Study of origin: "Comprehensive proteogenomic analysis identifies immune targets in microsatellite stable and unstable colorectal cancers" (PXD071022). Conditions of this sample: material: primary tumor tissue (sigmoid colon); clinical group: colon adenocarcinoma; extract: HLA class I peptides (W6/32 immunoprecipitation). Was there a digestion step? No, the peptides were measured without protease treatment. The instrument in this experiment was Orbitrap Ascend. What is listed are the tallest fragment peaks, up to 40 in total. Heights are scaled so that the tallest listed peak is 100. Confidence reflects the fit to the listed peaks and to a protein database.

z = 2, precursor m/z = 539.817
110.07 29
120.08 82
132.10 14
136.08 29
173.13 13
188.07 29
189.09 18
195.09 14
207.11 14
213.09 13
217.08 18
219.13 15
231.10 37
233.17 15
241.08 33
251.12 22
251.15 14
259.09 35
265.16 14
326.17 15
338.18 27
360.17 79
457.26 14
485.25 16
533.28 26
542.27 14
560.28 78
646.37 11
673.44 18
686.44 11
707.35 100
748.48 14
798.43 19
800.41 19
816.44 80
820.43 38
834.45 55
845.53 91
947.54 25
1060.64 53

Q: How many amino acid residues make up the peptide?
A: A total of 9 residues.

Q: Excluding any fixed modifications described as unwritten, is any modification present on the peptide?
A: Nope.

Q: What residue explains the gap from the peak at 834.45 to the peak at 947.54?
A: Observed 113.09, residue mass 113.08, matched to leucine or isoleucine (L/I).

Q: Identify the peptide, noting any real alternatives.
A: RYVNLTSLL
Posterior probability: 85%
Also possible: PPPRPTTSLL [15%]

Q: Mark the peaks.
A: 132.10 [y1]; 136.08 [Imm-Y]; 533.28 [b4]; 646.37 [b5]; 816.44 [b7-H2O]; 834.45 [b7]; 947.54 [b8]

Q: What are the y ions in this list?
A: y1.

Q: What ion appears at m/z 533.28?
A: That's b4 at m/z 533.28, in other words the first 4 residues (RYVN), charge 1+.

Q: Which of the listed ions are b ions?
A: b4, b5, b7 and b8.

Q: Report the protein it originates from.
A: Bestrophin-3 (BEST3, Q8N1M1), residues 130 to 138.